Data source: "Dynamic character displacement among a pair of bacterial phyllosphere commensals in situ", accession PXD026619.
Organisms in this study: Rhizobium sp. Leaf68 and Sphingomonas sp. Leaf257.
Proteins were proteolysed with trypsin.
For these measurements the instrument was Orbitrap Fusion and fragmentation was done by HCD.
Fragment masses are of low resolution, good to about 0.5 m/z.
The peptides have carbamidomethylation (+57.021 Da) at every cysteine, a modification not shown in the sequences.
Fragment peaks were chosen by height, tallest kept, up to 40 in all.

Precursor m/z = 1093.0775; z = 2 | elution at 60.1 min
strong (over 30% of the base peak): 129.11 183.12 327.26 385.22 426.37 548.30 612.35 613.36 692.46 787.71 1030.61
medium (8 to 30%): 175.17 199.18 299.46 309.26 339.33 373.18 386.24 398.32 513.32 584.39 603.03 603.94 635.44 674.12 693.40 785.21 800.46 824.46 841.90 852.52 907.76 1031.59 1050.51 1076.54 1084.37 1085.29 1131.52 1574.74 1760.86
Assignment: KVVVGEPDTETPQLGSPIYR - 0.99
PTMs: none
Chemical formula: C97H157N25O32
Monoisotopic mass: 2184.1426 Da
Cleavages seen: 9 of 19
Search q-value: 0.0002
Fragment ions:
175.17 y(1)
548.30 y(4)
635.44 y(5)
1030.61 y(9)
1131.52 y(10)
787.71 y(14)^2
327.26 b(3)
426.37 b(4)
612.35 b(6)
824.46 b(8)
309.26 b(3)-18
398.32 a(4)
584.39 a(6)
692.46 y(6) or b(7)-17
1084.37 prec-18^2
613.36 b(6)+i
1031.59 y(9)+i